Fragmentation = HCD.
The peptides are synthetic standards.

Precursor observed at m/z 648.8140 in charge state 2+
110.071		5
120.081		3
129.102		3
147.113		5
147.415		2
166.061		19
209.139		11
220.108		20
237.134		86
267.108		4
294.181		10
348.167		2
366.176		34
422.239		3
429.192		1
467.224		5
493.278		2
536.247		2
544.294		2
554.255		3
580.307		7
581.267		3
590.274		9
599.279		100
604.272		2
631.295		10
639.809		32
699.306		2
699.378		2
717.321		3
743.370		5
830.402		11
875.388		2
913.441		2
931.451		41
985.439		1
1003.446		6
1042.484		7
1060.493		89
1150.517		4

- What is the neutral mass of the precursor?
  Neutral mass = 2 × (m/z − 1.00728) = 1295.613 Da.

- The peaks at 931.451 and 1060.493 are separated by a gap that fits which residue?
  The spacing comes out at 129.042. That corresponds to glutamate (E), residue mass 129.043.

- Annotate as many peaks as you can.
  147.113,y1
294.181,y2
422.239,y3
493.278,y4
580.307,y5
743.370,y6
830.402,y7
931.451,y8
1060.493,y9
599.279,y10^2+
237.134,b2
366.176,b3
467.224,b4
554.255,b5
717.321,b6
875.388,b8
1003.446,b9
1150.517,b10
129.102,y1-18
913.441,y8-18
1042.484,y9-18
590.274,y10-18^2+
348.167,b3-18
536.247,b5-18
699.306,b6-18
429.192,b8-18^2+
985.439,b9-18
209.139,a2
639.809,precursor-18^2+
267.108,int. HE
110.071,Imm-H
120.081,Imm-F

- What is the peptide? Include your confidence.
  VHETSYSAQFK (confidence 99%)

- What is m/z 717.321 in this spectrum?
  The ion at m/z 717.321 is b6, corresponding to the first 6 residues (VHETSY), charge 1+.

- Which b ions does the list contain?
  b2, b3, b4, b5, b6, b8, b9 and b10.

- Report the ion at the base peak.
  The ion observed at m/z 599.279 is y10^2+. It represents the last 10 residues (HETSYSAQFK), charge 2+.